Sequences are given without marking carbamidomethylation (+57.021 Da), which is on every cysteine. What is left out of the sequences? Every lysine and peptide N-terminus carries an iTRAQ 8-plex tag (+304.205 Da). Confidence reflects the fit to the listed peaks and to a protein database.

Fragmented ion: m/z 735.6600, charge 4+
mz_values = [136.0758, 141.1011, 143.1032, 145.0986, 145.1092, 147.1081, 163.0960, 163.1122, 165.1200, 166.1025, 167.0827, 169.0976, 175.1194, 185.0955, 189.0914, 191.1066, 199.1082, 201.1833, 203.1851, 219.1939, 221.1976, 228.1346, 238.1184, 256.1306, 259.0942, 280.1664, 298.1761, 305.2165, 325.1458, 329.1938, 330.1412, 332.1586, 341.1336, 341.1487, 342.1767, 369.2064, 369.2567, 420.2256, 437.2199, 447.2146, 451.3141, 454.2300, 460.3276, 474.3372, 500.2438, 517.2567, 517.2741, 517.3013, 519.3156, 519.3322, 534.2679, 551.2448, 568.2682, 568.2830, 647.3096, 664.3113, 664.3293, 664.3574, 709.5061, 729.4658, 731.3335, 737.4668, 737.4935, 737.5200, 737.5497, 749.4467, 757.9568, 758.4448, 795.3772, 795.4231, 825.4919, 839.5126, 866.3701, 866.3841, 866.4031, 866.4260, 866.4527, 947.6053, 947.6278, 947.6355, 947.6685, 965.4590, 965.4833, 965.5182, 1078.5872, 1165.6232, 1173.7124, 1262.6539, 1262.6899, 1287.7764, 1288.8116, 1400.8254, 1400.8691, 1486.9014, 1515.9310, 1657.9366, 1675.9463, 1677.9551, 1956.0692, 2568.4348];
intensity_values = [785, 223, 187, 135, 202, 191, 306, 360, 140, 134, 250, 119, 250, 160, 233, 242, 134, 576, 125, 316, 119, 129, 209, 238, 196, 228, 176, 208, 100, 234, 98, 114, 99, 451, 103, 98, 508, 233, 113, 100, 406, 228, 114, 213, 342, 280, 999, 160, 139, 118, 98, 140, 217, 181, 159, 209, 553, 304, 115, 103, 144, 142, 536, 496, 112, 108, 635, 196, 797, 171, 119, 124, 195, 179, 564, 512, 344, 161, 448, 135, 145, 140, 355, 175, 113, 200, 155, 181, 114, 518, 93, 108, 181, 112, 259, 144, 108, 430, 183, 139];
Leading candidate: KPLPENLNYPSLVAMFPASSR (0.99)
Mods: only the fixed ones
Molecular formula: C120[13C]14H215N33[15N]2O36S
Theoretical neutral mass: 2938.6200 Da
Error: -3.1 ppm
Share of listed intensity explained: 44%
Bond coverage: 15 of 20
Order not fixed by the main ion series: P2-L3, P4-N6, A18-S20
Fragment annotation: 517.27 (y5), 795.38 (y7), 136.08 (imm Y), 757.96 (b8^2), 664.33 (y6), 1287.78 (b6), 866.43 (y8), 369.26 (b1^2), 737.52 (b1), 1677.96 (b9), 965.48 (y9), 500.24 (y5-NH3), 175.12 (y1), 256.13 (int PAS), 420.23 (y4), 280.17 (int PSL-H2O), 454.23 (int LPEN), 568.27 (int PENLN), 474.34 (b3^2), 238.12 (int PAS-H2O), 1165.62 (y11), 1262.65 (y12), 1400.87 (b7), 298.18 (int PSL), 647.31 (y6-NH3), 731.33 (int PENLNY), 947.64 (b3), 709.51 (a1), 332.16 (y3-NH3), 1078.59 (y10), 749.45 (b8-NH3^2), 342.18 (int NLN)

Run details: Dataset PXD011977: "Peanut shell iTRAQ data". Source organism: Arachis hypogaea. Experimental condition: run type: fraction series; material: shell; extract: high-pH reversed-phase peptide fraction; itraq channels: mixed treatment conditions. Digest: trypsin. Instrument = TripleTOF 5600.